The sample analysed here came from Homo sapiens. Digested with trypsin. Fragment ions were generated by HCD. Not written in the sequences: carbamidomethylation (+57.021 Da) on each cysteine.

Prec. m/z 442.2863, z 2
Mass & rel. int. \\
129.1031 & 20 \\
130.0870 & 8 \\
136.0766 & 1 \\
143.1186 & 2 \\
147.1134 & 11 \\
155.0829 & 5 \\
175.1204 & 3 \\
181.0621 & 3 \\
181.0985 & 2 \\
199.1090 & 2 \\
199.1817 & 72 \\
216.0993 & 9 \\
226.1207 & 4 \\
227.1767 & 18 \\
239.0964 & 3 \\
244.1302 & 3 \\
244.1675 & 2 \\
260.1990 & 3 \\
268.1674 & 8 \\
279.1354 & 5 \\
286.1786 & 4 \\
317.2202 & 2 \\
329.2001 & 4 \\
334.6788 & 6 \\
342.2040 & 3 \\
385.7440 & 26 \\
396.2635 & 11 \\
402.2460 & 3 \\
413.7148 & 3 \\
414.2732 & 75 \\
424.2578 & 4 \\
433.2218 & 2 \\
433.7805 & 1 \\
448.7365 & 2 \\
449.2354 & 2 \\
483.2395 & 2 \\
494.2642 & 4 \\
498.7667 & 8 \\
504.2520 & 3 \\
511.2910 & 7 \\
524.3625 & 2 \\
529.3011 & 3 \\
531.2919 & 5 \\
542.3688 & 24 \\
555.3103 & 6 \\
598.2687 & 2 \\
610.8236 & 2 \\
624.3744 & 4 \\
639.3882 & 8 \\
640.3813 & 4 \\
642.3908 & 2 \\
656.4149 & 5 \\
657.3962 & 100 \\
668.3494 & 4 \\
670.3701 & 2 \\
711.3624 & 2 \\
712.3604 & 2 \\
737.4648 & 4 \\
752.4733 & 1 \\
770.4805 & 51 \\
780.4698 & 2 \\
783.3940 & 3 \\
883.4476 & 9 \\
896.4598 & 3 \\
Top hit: LLN[+0.9840]KPGLK
Posterior probability: 50%
Runners-up: ILN[+0.9840]KPGLK - 50%
I/L variants: identical fragment masses.
Explained peaks (best match): y6 657.3962; y4 414.2732; a2 199.1817; y7 770.4805; y7^2 385.7440; y5 542.3688; y1-18 129.1031; b2 227.1767; y1 147.1134; y4-18 396.2635; y1-17 130.0870; internal-PGL 268.1674; internal-PG 155.0829; b7 737.4648; y6^2 329.2001; b6 624.3744; internal-N[+0.9840]K 244.1302; y2 260.1990; b3 342.2040; y3 317.2202